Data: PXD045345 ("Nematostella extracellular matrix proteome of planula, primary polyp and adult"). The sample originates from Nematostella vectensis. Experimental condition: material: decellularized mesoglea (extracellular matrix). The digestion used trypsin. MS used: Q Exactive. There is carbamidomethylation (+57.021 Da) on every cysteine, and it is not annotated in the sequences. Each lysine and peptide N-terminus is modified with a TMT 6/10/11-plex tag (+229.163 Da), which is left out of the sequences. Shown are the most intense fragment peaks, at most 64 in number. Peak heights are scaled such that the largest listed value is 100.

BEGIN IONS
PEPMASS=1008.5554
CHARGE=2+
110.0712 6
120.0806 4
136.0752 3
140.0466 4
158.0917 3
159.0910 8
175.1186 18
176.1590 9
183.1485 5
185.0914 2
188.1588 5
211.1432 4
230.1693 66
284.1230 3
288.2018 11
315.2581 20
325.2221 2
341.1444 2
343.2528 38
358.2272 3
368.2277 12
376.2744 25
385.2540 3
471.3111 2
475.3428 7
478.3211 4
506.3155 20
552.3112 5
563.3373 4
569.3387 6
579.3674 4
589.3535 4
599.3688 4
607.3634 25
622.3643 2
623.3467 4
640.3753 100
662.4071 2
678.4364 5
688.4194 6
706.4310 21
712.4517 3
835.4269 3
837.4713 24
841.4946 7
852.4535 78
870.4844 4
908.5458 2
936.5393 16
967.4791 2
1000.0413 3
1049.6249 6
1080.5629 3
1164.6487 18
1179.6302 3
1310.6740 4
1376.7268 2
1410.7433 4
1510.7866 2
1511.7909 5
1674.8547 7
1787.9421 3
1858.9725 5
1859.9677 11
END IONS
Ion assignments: 175.1186: y1 +R, 288.2018: y2 +I, 385.2540: y3 +P, 569.3387: y5 +PS, 640.3753: y6 +A, 852.4535: y8 +PD, 967.4791: y9 +D, 1080.5629: y10 +I, 1179.6302: y11 +V, 1310.6740: y12 +M, 1510.7866: y14 +TV, 343.2528: b1 +L, 506.3155: b2 +Y, 607.3634: b3 +T, 706.4310: b4 +V, 837.4713: b5 +M, 936.5393: b6 +V, 1049.6249: b7 +I, 1164.6487: b8 +D, 1376.7268: b10 +PD, 158.0917: y1-NH3, 368.2277: y3-NH3, 552.3112: y5-NH3, 622.3643: y6-H2O, 623.3467: y6-NH3, 835.4269: y8-NH3, 589.3535: b3-H2O, 688.4194: b4-H2O, 315.2581: a1, 478.3211: a2, 579.3674: a3, 678.4364: a4, 908.5458: a6, 1000.0413: p-NH3^2+, 183.1485: int(PI-CO), 185.0914: int(PS), 211.1432: int(PI), 284.1230: int(PDA), 136.0752: Y immonium, 230.1693: tag ion
Best candidate: LYTVMVIDPDAPSPIR - high
Elemental formula: C89[13C]4H151N20[15N]O26S
Precursor mass error: -0.1 ppm
Intensity explained: 80%
Cleavages seen: 13 of 15
Source protein: Uncharacterized protein (NEMVEDRAFT_v1g238827, A7RJX0)
Residues: 117-132
Measured neutral mass: 2015.096 Da